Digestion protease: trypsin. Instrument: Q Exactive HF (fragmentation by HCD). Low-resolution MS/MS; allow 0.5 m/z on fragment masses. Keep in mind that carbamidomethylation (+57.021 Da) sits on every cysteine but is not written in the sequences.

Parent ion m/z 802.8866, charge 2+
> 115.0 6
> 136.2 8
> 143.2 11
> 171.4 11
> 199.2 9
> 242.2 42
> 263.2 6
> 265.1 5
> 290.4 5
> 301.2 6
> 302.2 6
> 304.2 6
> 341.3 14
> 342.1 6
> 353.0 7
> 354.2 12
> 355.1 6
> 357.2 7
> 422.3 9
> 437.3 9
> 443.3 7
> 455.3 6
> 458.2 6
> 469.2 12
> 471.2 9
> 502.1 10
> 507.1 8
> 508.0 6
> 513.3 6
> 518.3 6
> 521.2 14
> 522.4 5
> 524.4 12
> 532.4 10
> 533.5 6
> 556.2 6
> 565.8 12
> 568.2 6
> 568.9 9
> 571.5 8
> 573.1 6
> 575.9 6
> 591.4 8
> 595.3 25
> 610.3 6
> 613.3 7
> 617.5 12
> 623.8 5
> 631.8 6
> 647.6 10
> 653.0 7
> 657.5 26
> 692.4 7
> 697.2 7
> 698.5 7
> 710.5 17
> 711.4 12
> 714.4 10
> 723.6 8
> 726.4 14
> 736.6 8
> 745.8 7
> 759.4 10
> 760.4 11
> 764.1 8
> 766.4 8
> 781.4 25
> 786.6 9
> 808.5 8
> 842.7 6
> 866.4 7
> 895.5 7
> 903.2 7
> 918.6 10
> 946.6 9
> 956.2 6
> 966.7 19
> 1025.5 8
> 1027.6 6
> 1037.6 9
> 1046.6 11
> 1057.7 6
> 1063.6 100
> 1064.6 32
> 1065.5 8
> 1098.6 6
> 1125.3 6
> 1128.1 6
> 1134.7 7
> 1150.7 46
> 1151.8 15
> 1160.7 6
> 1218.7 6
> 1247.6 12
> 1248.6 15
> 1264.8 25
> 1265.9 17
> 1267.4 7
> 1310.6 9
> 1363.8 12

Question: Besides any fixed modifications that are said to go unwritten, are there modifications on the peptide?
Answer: Modified: yes (carbamylation on the N-terminus).

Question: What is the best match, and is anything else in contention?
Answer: [+43.0058]-VVVNSPANADYQER, 85%

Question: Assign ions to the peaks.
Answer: {"304.2": "y2", "595.3": "y4", "781.4": "y6", "966.7": "y8", "1063.6": "y9", "532.4": "y9++", "1150.7": "y10", "575.9": "y10++", "1264.8": "y11", "1363.8": "y12", "143.2": "b1", "242.2": "b2", "341.3": "b3", "455.3": "b4", "1046.6": "y9-NH3", "1247.6": "y11-NH3", "437.3": "b4-H2O", "524.4": "b5-H2O", "710.5": "y5 or b7", "136.2": "imm(Y)", "1064.6": "y9 13C", "1151.8": "y10 13C", "1265.9": "y11 13C"}

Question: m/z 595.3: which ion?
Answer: The ion observed at m/z 595.3 is y4. It represents the last 4 residues (YQER), charge 1+.